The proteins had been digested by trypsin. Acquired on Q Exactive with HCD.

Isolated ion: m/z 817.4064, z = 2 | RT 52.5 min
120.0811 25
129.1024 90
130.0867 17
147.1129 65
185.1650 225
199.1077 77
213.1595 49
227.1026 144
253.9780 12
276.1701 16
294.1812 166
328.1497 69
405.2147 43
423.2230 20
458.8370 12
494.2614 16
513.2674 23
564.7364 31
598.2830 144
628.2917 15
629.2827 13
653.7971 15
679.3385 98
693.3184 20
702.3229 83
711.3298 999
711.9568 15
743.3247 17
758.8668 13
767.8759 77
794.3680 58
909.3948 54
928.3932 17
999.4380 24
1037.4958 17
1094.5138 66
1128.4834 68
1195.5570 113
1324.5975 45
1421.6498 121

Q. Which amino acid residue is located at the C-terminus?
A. The residue is lysine (K).

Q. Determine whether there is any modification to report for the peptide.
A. No, nothing to report.

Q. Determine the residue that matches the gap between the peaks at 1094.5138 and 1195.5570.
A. A residue mass of 101.0477, that of threonine (T), matches the observed gap of 101.0432.

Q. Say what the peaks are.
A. {"120.0811": "imm F", "129.1024": "y1-H2O", "130.0867": "y1-NH3", "147.1129": "y1", "185.1650": "a2", "199.1077": "int(PE-CO)", "213.1595": "b2", "227.1026": "int(PE)", "276.1701": "y2-H2O", "294.1812": "y2", "328.1497": "int(PET)", "405.2147": "y3-H2O", "423.2230": "y3", "494.2614": "y4", "513.2674": "int(PETGK)", "598.2830": "y11++", "628.2917": "int(PETGKD)", "653.7971": "y12-H2O++", "679.3385": "y6", "702.3229": "y13-H2O++", "711.3298": "y13++", "758.8668": "y14-H2O++", "767.8759": "y14++", "794.3680": "y7", "909.3948": "y8", "1037.4958": "y9", "1094.5138": "y10", "1195.5570": "y11", "1324.5975": "y12", "1421.6498": "y13"}

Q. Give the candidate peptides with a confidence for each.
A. VLPETGKDDGQAEFK, probability 99%

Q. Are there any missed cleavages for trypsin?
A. 1, C-terminal to K7.

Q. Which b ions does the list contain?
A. b2.

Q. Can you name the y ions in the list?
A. y1, y2, y3, y4, y6, y7, y8, y9, y10, y11, y12, y13 and y14.